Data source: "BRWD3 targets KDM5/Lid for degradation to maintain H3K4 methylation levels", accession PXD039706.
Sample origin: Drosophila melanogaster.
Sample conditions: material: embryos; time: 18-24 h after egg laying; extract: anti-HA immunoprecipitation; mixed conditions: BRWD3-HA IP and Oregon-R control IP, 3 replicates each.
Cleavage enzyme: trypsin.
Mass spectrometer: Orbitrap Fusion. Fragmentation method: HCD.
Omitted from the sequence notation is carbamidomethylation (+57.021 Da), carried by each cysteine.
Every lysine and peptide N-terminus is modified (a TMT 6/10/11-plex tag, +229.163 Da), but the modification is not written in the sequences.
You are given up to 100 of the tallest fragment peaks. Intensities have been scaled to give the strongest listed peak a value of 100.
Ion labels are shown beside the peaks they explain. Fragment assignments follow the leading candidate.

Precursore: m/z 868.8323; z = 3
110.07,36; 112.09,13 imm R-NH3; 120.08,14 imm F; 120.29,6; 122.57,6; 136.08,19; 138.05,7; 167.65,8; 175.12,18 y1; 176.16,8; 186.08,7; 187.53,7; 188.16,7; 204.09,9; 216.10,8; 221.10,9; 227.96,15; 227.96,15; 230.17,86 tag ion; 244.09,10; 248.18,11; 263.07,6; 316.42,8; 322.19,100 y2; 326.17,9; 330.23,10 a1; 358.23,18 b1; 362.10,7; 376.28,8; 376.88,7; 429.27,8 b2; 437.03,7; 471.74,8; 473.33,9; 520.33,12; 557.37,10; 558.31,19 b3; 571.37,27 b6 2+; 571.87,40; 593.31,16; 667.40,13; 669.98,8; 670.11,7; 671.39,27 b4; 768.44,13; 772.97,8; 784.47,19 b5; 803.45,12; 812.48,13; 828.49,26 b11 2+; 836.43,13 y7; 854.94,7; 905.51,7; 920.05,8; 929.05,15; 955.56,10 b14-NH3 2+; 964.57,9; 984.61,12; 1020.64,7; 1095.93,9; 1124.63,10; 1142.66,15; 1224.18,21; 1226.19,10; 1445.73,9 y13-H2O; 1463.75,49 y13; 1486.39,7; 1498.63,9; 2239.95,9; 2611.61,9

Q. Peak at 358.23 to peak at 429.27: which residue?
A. Gap 71.04: alanine (A), residue mass 71.04.

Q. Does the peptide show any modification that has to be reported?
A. No.

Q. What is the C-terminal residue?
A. It is arginine (R).

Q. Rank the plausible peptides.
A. QAELLKPTSTQISAIQDFR, 99%

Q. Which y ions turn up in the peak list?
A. y1, y2, y7 and y13.

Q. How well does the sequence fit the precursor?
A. Computed m/z 868.8302, giving +2.4 ppm error.

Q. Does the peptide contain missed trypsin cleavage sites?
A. None were missed.